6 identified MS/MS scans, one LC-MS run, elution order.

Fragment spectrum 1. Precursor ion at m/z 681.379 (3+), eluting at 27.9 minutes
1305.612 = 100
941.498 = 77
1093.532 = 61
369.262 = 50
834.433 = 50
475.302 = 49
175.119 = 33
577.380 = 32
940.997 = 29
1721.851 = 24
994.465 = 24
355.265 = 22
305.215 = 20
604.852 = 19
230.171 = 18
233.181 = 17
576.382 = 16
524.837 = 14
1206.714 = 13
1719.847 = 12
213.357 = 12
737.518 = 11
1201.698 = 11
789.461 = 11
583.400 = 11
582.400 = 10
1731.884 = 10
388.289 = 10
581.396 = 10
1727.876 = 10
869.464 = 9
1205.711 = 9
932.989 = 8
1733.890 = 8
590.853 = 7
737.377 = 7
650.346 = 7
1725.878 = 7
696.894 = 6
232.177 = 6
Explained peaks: 175.119 = y1 | 650.346 = y6 | 737.377 = y7 | 834.433 = y8 | 994.465 = y9 | 1093.532 = y10 | 1305.612 = y12 | 737.518 = b1 | 369.262 = b1^2+ | 475.302 = b3^2+ | 524.837 = b4^2+ | 604.852 = b5^2+ | 696.894 = b7^2+ | 305.215 = whole tag
Rank 1: [+304.2071]-K[+304.2071]PDVC[+57.0215]PSSTSSLR (99%)
Calculated mass: 2041.1123 Da
From protein: Gamma-interferon-inducible lysosomal thiol reductase (IFI30, P13284)
Taxon: Homo sapiens
Residues the ladder does not order: P2-D3, S8-L12

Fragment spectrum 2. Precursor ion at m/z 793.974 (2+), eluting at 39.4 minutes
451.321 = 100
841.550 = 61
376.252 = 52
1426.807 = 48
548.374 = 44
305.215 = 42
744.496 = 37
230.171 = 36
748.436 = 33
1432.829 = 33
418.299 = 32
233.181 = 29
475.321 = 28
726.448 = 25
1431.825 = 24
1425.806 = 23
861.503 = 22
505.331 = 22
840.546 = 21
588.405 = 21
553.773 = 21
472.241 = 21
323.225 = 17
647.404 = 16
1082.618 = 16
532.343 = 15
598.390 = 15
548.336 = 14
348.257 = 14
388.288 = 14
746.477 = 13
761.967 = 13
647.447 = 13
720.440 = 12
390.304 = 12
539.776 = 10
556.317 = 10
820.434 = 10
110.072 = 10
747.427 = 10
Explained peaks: 451.321 = y1 | 598.390 = y2 | 726.448 = y4 | 376.252 = b1 | 548.336 = b3 | 647.404 = b4 | 746.477 = b5 | 861.503 = b6 | 348.257 = a1 | 305.215 = whole tag
Rank 1: [+304.2071]-ATAVVDGAFK[+304.2071] (99%)
Calculated mass: 1585.9325 Da
From protein: Peroxiredoxin-2 (PRDX2, P32119)
Taxon: Homo sapiens
Residues the ladder does not order: T2-A3, G7-A8

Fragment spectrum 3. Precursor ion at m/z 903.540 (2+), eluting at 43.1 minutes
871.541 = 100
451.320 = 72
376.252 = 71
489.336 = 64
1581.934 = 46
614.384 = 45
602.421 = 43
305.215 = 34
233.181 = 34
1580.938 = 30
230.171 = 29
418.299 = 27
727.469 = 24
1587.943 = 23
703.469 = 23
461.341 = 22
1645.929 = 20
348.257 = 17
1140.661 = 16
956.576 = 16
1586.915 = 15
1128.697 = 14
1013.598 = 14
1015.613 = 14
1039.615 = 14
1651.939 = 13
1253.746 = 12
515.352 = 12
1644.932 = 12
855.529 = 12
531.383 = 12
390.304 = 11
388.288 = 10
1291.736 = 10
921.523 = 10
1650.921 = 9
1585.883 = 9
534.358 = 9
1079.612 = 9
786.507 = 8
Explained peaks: 451.320 = y1 | 614.384 = y2 | 727.469 = y3 | 855.529 = y4 | 956.576 = y5 | 376.252 = b1 | 489.336 = b2 | 602.421 = b3 | 703.469 = b4 | 1079.612 = b7 | 1039.615 = y6-64 | 1140.661 = y7-64 | 1253.746 = y8-64 | 786.507 = b5-64 | 1015.613 = b7-64 | 1128.697 = b8-64 | 348.257 = a1 | 461.341 = a2 | 871.541 = prec-64^2+ | 305.215 = whole tag
Rank 1: [+304.2071]-AILTM[+15.9949]TQLYK[+304.2071] (99%)
Calculated mass: 1805.0618 Da
From protein: Symplekin (SYMPK, Q92797)
Taxon: Homo sapiens
Residues the ladder does not order: none

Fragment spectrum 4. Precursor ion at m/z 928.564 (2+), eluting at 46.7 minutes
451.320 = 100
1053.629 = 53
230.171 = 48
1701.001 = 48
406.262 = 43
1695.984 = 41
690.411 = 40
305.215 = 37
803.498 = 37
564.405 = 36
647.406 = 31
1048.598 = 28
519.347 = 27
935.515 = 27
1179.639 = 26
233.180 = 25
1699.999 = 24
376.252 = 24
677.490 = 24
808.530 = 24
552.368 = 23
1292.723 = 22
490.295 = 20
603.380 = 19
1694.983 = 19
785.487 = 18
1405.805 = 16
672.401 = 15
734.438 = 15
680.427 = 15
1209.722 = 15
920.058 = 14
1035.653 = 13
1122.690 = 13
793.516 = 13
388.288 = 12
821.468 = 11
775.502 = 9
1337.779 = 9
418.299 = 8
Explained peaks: 451.320 = y1 | 552.368 = y2 | 680.427 = y3 | 793.516 = y4 | 1053.629 = y6 | 376.252 = b1 | 490.295 = b2 | 603.380 = b3 | 690.411 = b4 | 803.498 = b5 | 1405.805 = b10 | 775.502 = y4-18 | 672.401 = b4-18 | 785.487 = b5-18 | 920.058 = prec-17^2+ | 305.215 = whole tag
Rank 1: [+304.2071]-ANLSLPYLQTK[+304.2071] (99%)
Calculated mass: 1855.1064 Da
From protein: Centromere-associated protein E (CENPE, Q02224)
Taxon: Homo sapiens
Residues the ladder does not order: P6-Y7

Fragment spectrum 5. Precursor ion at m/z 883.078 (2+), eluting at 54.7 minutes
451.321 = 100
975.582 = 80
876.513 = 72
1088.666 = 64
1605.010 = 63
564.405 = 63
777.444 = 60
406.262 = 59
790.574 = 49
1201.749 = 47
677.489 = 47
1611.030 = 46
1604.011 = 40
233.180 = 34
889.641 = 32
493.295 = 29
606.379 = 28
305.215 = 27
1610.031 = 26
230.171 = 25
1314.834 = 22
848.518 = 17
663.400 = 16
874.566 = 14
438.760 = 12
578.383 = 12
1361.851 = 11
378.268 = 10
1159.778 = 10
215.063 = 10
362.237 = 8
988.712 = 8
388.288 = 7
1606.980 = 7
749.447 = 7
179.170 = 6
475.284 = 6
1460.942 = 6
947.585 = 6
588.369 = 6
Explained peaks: 451.321 = y1 | 564.405 = y2 | 677.489 = y3 | 790.574 = y4 | 889.641 = y5 | 988.712 = y6 | 1159.778 = y8 | 406.262 = b1 | 493.295 = b2 | 606.379 = b3 | 663.400 = b4 | 777.444 = b5 | 876.513 = b6 | 975.582 = b7 | 1088.666 = b8 | 1201.749 = b9 | 1314.834 = b10 | 475.284 = b2-18 | 588.369 = b3-18 | 378.268 = a1 | 578.383 = a3 | 749.447 = a5 | 848.518 = a6 | 947.585 = a7 | 874.566 = prec-17^2+ | 305.215 = whole tag
Rank 1: [+304.2071]-TSLGNVVLLLK[+304.2071] (99%)
Calculated mass: 1764.1370 Da
From protein: Pre-mRNA-splicing factor ATP-dependent RNA helicase DHX16 (DHX16, O60231)
Taxon: Homo sapiens
Residues the ladder does not order: none

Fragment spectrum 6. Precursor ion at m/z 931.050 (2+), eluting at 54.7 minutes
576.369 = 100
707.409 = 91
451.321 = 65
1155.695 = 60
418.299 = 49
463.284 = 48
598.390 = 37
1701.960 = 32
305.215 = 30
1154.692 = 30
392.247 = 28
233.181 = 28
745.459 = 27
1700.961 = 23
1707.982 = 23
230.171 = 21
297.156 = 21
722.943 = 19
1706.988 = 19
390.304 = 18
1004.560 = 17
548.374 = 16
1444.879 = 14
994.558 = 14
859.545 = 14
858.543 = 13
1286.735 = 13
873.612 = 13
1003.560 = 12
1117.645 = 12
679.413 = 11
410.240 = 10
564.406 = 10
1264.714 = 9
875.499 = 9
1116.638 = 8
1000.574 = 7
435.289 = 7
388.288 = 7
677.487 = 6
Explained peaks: 451.321 = y1 | 598.390 = y2 | 745.459 = y3 | 858.543 = y4 | 1154.692 = y7 | 392.247 = b1 | 463.284 = b2 | 576.369 = b3 | 707.409 = b4 | 875.499 = b6 | 1003.560 = b7 | 1116.638 = b8 | 435.289 = a2 | 548.374 = a3 | 679.413 = a4 | 297.156 = PAQ internal | 410.240 = PAQL internal | 305.215 = whole tag | 859.545 = y4 isotope
Rank 1: [+304.2071]-SALMPAQLFFK[+304.2071] (99%)
Calculated mass: 1860.0829 Da
From protein: Phosphatidylinositol 3-kinase catalytic subunit type 3 (PIK3C3, Q8NEB9)
Taxon: Homo sapiens
Residues the ladder does not order: P5-A6

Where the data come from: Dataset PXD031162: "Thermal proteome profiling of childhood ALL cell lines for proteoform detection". In terms of species, the sample is from Homo sapiens. Protease for the digest: trypsin. Instrument and fragmentation method: Q Exactive HF, HCD.